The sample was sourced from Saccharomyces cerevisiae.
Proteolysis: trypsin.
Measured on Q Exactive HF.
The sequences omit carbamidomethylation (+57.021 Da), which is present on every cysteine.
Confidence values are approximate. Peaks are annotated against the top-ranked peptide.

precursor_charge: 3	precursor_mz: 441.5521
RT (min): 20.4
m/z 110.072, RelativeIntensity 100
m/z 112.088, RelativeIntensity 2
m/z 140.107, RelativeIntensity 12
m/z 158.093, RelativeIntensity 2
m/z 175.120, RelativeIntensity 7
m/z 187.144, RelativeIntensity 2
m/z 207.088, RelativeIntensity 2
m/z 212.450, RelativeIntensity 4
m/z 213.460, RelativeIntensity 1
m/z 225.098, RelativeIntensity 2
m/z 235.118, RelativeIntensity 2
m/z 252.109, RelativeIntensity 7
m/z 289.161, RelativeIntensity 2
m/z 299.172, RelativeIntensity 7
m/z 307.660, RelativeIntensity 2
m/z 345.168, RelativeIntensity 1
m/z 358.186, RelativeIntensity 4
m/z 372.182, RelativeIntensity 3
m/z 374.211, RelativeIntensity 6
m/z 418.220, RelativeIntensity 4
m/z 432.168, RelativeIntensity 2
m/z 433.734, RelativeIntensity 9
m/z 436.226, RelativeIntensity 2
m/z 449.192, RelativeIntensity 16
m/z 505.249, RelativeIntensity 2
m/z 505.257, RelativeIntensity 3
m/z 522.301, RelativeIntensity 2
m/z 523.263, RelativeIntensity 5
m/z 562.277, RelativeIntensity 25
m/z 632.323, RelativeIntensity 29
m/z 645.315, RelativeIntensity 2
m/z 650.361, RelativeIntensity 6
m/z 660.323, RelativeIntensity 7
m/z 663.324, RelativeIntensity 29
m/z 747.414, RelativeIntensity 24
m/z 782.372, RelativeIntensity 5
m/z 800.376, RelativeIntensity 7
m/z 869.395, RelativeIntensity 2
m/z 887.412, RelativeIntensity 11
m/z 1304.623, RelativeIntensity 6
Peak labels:
110.07  imm. H
112.09  imm. R-NH3
158.09  y1-NH3
175.12  y1
225.10  y3^2
252.11  b2
289.16  y2
299.17  internal-NK[Propionyl]
372.18  b6-H2O^2
418.22  b3-H2O
432.17  y3-NH3
436.23  b3
449.19  y3
505.25  b4-H2O
523.26  b4
562.28  y4
632.32  a5
645.32  y5-H2O
660.32  b5
663.32  y5
782.37  y6-H2O
800.38  y6
869.40  y7-H2O
887.41  y7
Candidates, best first:
- HNK[Propionyl]SHTLCNR | 0.90
Modifications: propionylation on K3
Formula: C53H87N21O17S
Precursor error: +2.7 ppm
Observed mass: 1321.634 Da